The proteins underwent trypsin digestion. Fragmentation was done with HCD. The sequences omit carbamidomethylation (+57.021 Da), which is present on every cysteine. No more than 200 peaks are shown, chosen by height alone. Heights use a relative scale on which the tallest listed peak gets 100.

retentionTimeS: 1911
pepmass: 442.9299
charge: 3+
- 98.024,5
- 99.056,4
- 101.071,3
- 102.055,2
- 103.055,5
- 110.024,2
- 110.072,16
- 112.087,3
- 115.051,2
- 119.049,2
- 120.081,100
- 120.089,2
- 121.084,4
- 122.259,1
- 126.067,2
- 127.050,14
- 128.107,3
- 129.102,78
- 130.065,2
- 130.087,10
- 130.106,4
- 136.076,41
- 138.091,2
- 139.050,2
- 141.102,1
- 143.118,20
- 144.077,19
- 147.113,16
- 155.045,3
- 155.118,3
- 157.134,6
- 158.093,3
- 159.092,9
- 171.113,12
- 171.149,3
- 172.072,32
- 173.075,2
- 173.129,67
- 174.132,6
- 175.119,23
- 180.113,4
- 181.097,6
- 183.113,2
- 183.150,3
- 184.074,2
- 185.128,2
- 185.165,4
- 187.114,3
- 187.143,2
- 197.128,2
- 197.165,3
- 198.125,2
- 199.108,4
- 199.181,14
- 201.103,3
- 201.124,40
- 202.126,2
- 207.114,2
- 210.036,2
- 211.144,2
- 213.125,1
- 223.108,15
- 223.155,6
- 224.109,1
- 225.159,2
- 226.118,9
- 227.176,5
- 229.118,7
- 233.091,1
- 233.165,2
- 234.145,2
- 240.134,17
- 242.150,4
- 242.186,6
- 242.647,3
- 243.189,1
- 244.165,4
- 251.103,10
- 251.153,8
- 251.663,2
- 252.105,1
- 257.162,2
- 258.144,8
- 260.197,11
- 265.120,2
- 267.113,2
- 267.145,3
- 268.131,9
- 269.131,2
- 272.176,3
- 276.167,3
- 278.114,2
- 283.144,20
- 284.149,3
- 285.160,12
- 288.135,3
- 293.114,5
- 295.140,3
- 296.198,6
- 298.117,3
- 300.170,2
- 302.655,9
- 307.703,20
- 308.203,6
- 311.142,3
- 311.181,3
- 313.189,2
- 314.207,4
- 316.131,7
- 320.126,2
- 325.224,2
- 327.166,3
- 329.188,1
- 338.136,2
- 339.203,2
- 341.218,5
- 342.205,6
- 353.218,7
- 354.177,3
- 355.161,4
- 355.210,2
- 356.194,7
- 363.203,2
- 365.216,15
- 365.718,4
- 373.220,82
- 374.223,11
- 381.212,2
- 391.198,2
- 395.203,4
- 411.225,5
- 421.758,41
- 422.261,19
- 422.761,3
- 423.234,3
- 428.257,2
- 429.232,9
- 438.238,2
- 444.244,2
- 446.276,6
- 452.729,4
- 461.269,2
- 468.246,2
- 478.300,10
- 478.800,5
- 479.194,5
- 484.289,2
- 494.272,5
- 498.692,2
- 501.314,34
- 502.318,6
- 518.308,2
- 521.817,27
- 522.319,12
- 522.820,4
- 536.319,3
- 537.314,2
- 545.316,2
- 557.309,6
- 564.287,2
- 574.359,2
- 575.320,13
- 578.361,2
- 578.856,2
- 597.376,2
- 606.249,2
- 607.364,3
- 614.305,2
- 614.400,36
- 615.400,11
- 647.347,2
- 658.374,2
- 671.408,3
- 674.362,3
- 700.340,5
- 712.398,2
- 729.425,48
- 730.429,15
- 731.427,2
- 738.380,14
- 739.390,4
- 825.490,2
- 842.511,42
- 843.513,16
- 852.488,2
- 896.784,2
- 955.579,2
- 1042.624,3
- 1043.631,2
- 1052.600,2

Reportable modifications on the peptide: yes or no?
No reportable modification.

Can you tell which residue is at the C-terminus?
Arginine [R].

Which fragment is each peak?
175.12 → y1 +R
276.17 → y2 +T
373.22 → y3 +P
187.11 → y3++
501.31 → y4 +K
614.40 → y5 +I
307.70 → y5++
729.43 → y6 +D
365.22 → y6++
842.51 → y7 +L
421.76 → y7++
478.30 → y8++ +I
1042.62 → y9 +S
521.82 → y9++
578.36 → y10++ +L
172.07 → b2 +NG
158.09 → y1-NH3
355.21 → y3-H2O
356.19 → y3-NH3
484.29 → y4-NH3
242.65 → y4-NH3++
597.38 → y5-NH3
712.40 → y6-NH3
825.49 → y7-NH3
155.05 → b2-NH3
267.15 → b3-H2O
268.13 → b3-NH3
354.18 → b4-H2O
355.16 → b4-NH3
468.25 → b5-NH3
144.08 → a2
257.16 → a3
240.13 → internal GLS-H2O
258.14 → internal GLS
296.20 → internal LSI-H2O
314.21 → internal LSI
342.21 → internal ILD
429.23 → internal SILD
112.09 → immonium R-NH3
173.08 → b2 iso1
308.20 → y5++ iso1
365.72 → y6++ iso1
374.22 → y3 iso1
422.26 → y7++ iso1
422.76 → y7++ iso2
478.80 → y8++ iso1
502.32 → y4 iso1
522.32 → y9++ iso1
522.82 → y9++ iso2
615.40 → y5 iso1
730.43 → y6 iso1
731.43 → y6 iso2
843.51 → y7 iso1
1043.63 → y9 iso1

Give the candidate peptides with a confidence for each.
NGLSILDIKPTR (0.99)

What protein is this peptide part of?
Fructose-1,6-bisphosphatase isozyme 2 (EmuJ_000261600, A0A087W2S3), residues 322 to 333; it is shared, with other genes numbering 1.

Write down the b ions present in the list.
b2.